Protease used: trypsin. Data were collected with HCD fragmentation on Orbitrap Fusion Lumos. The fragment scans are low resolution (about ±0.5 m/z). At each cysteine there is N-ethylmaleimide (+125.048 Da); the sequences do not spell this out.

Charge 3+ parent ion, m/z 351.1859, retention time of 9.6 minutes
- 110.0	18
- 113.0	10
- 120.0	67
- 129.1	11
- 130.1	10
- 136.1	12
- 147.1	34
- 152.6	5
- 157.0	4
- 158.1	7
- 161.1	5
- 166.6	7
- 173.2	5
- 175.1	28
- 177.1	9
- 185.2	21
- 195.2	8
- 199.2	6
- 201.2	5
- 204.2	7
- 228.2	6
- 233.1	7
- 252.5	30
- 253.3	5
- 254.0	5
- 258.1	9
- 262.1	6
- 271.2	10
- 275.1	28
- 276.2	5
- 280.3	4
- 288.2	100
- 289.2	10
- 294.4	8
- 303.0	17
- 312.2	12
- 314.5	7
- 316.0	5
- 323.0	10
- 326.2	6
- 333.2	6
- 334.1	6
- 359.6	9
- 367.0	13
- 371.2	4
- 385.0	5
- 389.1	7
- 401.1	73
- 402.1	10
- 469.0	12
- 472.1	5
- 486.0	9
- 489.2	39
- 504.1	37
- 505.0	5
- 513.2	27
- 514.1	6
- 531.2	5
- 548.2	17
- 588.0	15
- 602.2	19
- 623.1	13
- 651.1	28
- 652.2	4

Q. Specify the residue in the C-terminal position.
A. R (arginine).

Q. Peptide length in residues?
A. 9 residues.

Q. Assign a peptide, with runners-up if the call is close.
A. HHGGDFIIR [0.99]

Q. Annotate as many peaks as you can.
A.
y(2): 288.2
y(3): 401.1
immonium F: 120.0
b(5): 504.1
b(5) 2+: 252.5
y(1): 175.1
b(2): 275.1
b(6): 651.1
immonium H: 110.0
y(4): 548.2
y(3) iso1: 402.1
b(4) 2+: 195.2
b(6) 2+: 326.2
b(5) iso1: 505.0
b(6) iso1: 652.2

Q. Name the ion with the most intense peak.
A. The annotation at m/z 288.2 is y(2), which stands for the last 2 residues (IR), charge 1+.

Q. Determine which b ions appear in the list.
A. b2, b4, b5 and b6.